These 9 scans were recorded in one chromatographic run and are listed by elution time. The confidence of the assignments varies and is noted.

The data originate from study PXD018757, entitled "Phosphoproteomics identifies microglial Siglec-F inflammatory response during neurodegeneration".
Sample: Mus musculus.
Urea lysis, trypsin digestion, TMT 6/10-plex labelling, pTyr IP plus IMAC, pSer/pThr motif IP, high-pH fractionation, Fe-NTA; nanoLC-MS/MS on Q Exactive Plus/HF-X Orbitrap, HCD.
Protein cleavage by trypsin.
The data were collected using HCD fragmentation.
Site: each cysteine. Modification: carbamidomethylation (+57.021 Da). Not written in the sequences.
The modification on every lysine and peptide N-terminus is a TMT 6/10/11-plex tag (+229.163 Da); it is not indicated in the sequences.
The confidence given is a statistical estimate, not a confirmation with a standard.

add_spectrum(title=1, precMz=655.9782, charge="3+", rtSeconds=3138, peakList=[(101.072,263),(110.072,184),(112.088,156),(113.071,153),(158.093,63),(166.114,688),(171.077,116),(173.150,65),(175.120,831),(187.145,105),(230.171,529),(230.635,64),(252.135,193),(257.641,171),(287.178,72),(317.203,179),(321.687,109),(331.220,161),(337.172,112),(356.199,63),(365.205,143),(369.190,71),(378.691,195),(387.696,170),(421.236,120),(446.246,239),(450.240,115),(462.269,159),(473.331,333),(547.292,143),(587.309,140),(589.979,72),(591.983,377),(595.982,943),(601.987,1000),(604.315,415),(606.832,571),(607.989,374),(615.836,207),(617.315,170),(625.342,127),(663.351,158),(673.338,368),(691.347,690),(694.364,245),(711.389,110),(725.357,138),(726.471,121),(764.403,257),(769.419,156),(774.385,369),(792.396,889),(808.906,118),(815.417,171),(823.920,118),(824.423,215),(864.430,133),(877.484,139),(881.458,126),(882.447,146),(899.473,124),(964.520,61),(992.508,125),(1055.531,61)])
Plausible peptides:
1. SETGSTISM[Oxidation]SS[Phospho]LERR: 75%
2. SETGSTISM[Oxidation]S[Phospho]SLERR: 20%
The site of the modification is ambiguous.
Fragment assignments for the first candidate:
mz,ion
112.088,immonium R-NH3
158.093,y1-NH3
166.114,y2++
175.120,y1
230.171,cleaved tag
230.635,y3++
287.178,y4++
317.203,b1
321.687,y5-H3PO4++
331.220,y2
365.205,y6-H3PO4++
446.246,b2
547.292,b3
604.315,b4
663.351,a5
673.338,b5-H2O
691.347,b5
764.403,a6
774.385,b6-H2O
792.396,b6
964.520,a8
992.508,b8

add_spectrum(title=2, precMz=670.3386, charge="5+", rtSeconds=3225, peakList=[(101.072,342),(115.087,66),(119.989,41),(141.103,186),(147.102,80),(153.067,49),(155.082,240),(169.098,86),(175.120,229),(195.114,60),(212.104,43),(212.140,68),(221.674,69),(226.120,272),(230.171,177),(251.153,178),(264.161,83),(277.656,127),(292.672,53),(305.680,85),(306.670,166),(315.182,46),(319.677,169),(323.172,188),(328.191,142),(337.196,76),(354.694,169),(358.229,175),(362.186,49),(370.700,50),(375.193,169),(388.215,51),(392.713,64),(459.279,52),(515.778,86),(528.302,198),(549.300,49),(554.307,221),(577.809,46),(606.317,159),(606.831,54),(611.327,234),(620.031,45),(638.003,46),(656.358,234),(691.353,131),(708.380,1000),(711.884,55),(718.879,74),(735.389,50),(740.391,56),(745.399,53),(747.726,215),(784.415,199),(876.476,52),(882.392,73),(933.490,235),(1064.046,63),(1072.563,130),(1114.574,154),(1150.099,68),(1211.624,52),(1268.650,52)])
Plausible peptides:
1. QTS[Phospho]QQPAGPPAQQRPPPQGGPPQPGPGPQR: 90%
Molecular formula: C138[13C]4H225N45[15N]O46P
Calculated mass: 3346.6523 Da
Bonds covered: 11 of 29
Fragment assignments:
mz,ion
101.072,immonium Q
141.103,internal PA-CO
155.082,internal GP
169.098,internal PA
175.120,y1
195.114,internal PP
212.104,internal GGP
226.120,internal QP
230.171,cleaved tag
277.656,y5++
323.172,internal PPQ
354.694,y7++
358.229,b1
459.279,b2
515.778,y10++
528.302,b3-H3PO4
554.307,y5
611.327,y6
656.358,b4-H3PO4
691.353,y7-NH3
708.380,y7
747.726,y22+++
784.415,b5-H3PO4
882.392,b5
933.490,y9
1064.046,y21-NH3++
1072.563,y21++

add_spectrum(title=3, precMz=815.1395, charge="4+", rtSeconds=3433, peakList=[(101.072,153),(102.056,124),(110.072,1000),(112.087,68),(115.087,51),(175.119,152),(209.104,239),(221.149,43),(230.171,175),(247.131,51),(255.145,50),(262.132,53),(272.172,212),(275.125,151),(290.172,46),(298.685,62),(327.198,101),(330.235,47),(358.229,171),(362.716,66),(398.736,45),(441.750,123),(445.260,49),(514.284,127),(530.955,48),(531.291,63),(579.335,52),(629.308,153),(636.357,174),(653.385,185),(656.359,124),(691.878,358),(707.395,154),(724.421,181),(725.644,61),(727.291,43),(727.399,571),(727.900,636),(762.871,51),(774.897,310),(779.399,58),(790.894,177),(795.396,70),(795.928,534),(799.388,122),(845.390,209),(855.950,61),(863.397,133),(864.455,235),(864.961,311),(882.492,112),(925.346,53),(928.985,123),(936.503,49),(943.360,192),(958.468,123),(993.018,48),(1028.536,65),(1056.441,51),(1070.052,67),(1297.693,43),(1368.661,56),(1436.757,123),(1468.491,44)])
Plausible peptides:
1. QSS[Phospho]DSELM[Oxidation]AQQHHAASTGLASAAGPARPR: 95%
2. QS[Phospho]SDSELM[Oxidation]AQQHHAASTGLASAAGPARPR: 5%
The site of the modification is ambiguous.
Molecular formula: C127[13C]4H215N43[15N]O49PS
Calculated mass: 3256.5247 Da
Bonds covered: 16 of 28
Fragment assignments for the first candidate:
mz,ion
101.072,immonium Q
102.056,immonium E
110.072,immonium H
112.087,immonium R-NH3
175.119,y1
209.104,internal HA
230.171,cleaved tag
247.131,internal HH-CO
255.145,y2-NH3
272.172,y2
275.125,internal HH
290.172,y5-NH3++
298.685,y5++
327.198,y6++
330.235,a1
358.229,b1
362.716,y7++
441.750,y9++
445.260,b2
514.284,b3-H3PO4
530.955,y17+++
531.291,y17+++ iso1
579.335,y5-NH3
629.308,b4-H3PO4
636.357,y6-NH3
653.385,y6
656.359,y14++
691.878,y15++
707.395,y7-NH3
724.421,y7
727.291,b4
727.399,y16++
727.900,y16++ iso1
795.928,y17++
845.390,b22+++
855.950,y18-NH3++
864.455,y18++
864.961,y18++ iso1
882.492,y9
925.346,b6-H2O
936.503,y10-NH3
943.360,b6
958.468,b7-H3PO4
1056.441,b7
1436.757,y16-NH3

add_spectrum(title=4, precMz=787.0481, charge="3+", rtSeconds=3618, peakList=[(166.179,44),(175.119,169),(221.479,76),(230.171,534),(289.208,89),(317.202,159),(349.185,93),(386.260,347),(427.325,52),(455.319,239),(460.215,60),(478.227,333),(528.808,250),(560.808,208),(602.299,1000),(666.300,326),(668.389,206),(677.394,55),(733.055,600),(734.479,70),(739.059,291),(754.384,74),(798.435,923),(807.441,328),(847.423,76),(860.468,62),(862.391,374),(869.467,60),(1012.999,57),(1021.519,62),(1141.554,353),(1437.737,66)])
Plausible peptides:
1. SM[Oxidation]SDPKPLS[Phospho]PTADESSR: 90%
Molecular formula: C89[13C]8H162N23[15N]2O38PS
Calculated mass: 2358.1180 Da
Bonds covered: 7 of 16
Fragment assignments:
mz,ion
175.119,y1
230.171,cleaved tag
289.208,a1
317.202,b1
349.185,y3
427.325,internal PK-CO
455.319,internal PK
460.215,y4-H2O
478.227,y4
560.808,b6++
602.299,b4-CH4SO
666.300,b4
754.384,precursor-H3PO4+++
798.435,y13-H3PO4++
847.423,y13++
862.391,y8
1141.554,y11-H3PO4

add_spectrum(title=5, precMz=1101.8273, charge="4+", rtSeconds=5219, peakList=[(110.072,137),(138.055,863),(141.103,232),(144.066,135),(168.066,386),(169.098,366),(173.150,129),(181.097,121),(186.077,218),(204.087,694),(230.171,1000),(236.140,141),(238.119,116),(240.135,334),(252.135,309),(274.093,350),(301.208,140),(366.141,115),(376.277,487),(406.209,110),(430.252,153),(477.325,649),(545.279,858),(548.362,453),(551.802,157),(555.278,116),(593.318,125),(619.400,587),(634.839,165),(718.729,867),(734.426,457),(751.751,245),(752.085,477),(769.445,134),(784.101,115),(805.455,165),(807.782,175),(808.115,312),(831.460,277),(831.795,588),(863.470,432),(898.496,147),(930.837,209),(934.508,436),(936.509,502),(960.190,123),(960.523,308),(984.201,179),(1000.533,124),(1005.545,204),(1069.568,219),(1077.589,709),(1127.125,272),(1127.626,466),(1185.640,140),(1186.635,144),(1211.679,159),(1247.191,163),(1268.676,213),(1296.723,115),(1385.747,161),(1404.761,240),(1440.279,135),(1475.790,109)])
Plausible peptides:
1. AEDGPAKEEPKQADVPAAVTDAAATT[Phospho]PAAEDAATK: 90%
2. AEDGPAKEEPKQADVPAAVT[Phospho]DAAATTPAAEDAATK: 5%
The site of the modification is ambiguous.
Molecular formula: C175[13C]16H312N43[15N]4O68P
Calculated mass: 4403.2557 Da
Bonds covered: 20 of 34
Fragment assignments for the first candidate:
mz,ion
141.103,internal PA-CO
169.098,internal PA
230.171,cleaved tag
240.135,internal PAA
301.208,b1
376.277,y1
430.252,b2
477.325,y2
545.279,b3
548.362,y3
551.802,y9++
555.278,internal PAAVTD
593.318,y10-H3PO4++
619.400,y4
718.729,b14+++
734.426,y5
751.751,b15+++
752.085,b15+++ iso1
769.445,internal PKQAD
784.101,b16+++
807.782,b17+++
808.115,b17+++ iso1
831.460,b18+++
831.795,b18+++ iso1
863.470,y6
934.508,y7
936.509,b21+++
960.190,b22+++
960.523,b22+++ iso1
1005.545,y8
1077.589,b14++
1127.125,b15++
1127.626,b15++ iso1
1185.640,y10-H3PO4
1186.635,y10-H3PO4 iso1
1385.747,b9

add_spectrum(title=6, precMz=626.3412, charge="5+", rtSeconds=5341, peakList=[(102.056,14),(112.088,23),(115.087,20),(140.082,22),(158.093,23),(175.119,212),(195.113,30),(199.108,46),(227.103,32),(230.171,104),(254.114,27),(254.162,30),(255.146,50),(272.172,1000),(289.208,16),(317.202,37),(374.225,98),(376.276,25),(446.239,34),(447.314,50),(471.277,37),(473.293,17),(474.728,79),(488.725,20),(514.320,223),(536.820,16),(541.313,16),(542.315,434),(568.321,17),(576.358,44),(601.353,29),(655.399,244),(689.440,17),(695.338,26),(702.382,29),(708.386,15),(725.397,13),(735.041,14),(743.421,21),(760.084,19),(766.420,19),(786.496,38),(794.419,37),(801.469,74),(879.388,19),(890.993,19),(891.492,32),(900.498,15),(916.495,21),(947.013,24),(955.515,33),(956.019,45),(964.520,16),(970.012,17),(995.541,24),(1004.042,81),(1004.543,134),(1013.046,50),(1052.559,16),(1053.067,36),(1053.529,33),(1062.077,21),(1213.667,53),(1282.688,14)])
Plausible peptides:
1. SGPALPPEGTLARS[Phospho]PSIDSIQKDPR: 65%
2. SGPALPPEGTLARSPS[Phospho]IDSIQKDPR: 20%
3. SGPALPPEGT[Phospho]LARSPSIDSIQKDPR: 5%
The site of the modification is ambiguous.
Fragment assignments for the first candidate:
mz,ion
102.056,immonium E
112.088,immonium R-NH3
158.093,y1-NH3
175.119,y1
195.113,internal PP
199.108,internal PE-CO
227.103,internal PE
230.171,cleaved tag
254.162,y2-H2O
255.146,y2-NH3
272.172,y2
289.208,a1
317.202,b1
374.225,b2
471.277,b3
473.293,internal KD
514.320,a4
536.820,y7++
542.315,b4
601.353,internal QKD
655.399,b5
890.993,y14-H3PO4++
891.492,y14-H3PO4++ iso1

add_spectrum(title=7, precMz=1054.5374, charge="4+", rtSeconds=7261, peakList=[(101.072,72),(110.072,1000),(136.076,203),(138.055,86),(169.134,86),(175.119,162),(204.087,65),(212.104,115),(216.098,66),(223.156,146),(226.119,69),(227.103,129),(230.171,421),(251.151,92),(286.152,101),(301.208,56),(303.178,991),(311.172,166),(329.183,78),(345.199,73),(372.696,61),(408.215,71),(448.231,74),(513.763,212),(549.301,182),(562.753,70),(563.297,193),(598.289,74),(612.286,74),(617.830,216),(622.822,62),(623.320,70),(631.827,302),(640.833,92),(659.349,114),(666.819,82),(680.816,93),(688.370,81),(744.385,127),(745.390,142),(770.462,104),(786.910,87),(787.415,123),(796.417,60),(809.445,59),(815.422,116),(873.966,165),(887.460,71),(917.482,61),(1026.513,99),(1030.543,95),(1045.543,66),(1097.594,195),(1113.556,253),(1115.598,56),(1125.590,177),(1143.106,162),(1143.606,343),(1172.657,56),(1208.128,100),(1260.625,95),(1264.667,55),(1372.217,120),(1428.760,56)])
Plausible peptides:
1. DRSS[Phospho]SAPNVHINTIEPVNIDEKFPEVELQDQR: 45%
2. DRS[Phospho]SSAPNVHINTIEPVNIDEKFPEVELQDQR: 40%
3. DRSSS[Phospho]APNVHINTIEPVNIDEKFPEVELQDQR: 15%
The site of the modification is ambiguous.
Fragment assignments for the first candidate:
mz,ion
101.072,immonium Q
110.072,immonium H
175.119,y1
212.104,internal PN
216.098,internal NT
227.103,internal EP
230.171,cleaved tag
251.151,b2++
286.152,y2-NH3
303.178,y2
311.172,internal PNV
329.183,b4-H3PO4++
345.199,b1
372.696,b5-H3PO4++
408.215,b6-H3PO4++
448.231,internal PNVH
513.763,b8-H3PO4++
562.753,b8++
563.297,b9-H3PO4++
612.286,b9++
631.827,b10-H3PO4++
659.349,y5
680.816,b10++
688.370,b11-H3PO4++
744.385,b5-H3PO4
745.390,b12-H3PO4++
809.445,y11++
815.422,b6-H3PO4
873.966,y12++
887.460,y7
1026.513,b8-H3PO4
1113.556,y9
1125.590,b9-H3PO4
1143.106,y17++
1143.606,y17++ iso1
1260.625,y10

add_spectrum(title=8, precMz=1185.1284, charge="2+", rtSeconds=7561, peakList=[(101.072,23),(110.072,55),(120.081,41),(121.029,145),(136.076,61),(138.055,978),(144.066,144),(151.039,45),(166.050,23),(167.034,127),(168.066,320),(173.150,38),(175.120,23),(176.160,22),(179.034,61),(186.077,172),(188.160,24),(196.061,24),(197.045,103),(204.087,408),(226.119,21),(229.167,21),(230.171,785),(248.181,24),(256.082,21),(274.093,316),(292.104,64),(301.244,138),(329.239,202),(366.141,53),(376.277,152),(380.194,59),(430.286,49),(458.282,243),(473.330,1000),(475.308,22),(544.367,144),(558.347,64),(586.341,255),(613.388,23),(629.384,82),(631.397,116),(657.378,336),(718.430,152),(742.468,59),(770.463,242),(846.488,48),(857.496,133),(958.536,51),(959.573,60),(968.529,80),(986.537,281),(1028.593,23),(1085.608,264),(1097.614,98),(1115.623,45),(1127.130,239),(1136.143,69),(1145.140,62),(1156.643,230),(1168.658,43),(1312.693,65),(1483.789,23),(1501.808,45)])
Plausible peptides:
1. VEQALSEVASS[Phospho]LQSSAPK: 85%
2. VEQALSEVAS[Phospho]SLQSSAPK: 15%
The site of the modification is ambiguous.
Molecular formula: C93[13C]8H172N23[15N]2O37P
Calculated mass: 2368.2293 Da
Bonds covered: 16 of 17
Fragment assignments for the first candidate:
mz,ion
101.072,immonium Q
230.171,cleaved tag
301.244,a1
329.239,b1
376.277,y1
430.286,a2
458.282,b2
473.330,y2
544.367,y3
558.347,a3
586.341,b3
613.388,y4-H2O
629.384,a4
631.397,y4
657.378,b4
718.430,y5
742.468,a5
770.463,b5
846.488,y6
857.496,b6
958.536,a7
959.573,y7
968.529,b7-H2O
986.537,b7
1028.593,y8-H3PO4
1085.608,b8
1115.623,y9-H3PO4
1136.143,precursor-H3PO4++
1156.643,b9
1312.693,b11-H3PO4
1501.808,y13-H3PO4

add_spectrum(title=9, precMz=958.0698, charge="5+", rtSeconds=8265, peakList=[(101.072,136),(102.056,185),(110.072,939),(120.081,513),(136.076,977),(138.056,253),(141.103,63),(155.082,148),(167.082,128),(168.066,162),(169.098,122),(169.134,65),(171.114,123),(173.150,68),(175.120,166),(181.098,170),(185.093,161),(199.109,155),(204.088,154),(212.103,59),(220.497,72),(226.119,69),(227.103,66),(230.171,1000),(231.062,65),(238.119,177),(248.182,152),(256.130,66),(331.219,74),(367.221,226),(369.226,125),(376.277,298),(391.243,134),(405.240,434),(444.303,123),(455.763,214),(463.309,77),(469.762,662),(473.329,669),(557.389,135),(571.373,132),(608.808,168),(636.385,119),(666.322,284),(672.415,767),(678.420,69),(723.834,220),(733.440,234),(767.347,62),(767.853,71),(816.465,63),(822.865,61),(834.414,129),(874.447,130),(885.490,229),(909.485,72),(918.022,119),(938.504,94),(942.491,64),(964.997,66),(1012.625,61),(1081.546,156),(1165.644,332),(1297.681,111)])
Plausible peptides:
1. TLLDHEYDDDSEYNVDSYNM[Oxidation]PVKDVDKELS[Phospho]PK: 90%
Molecular formula: C195[13C]16H326N43[15N]4O74PS
Calculated mass: 4785.3068 Da
Bonds covered: 12 of 31
Fragment assignments:
mz,ion
102.056,immonium E
110.072,immonium H
136.076,immonium Y
230.171,cleaved tag
231.062,internal DD
331.219,b1
376.277,y1
405.240,b5++
444.303,b2
469.762,b6++
473.329,y2
557.389,b3
571.373,y6-H3PO4++
608.808,b8++
666.322,b9++
672.415,b4
678.420,y8-H3PO4++
723.834,b10++
767.347,b11++
767.853,b11++ iso1
822.865,b12-H2O++
1012.625,y12-H3PO4++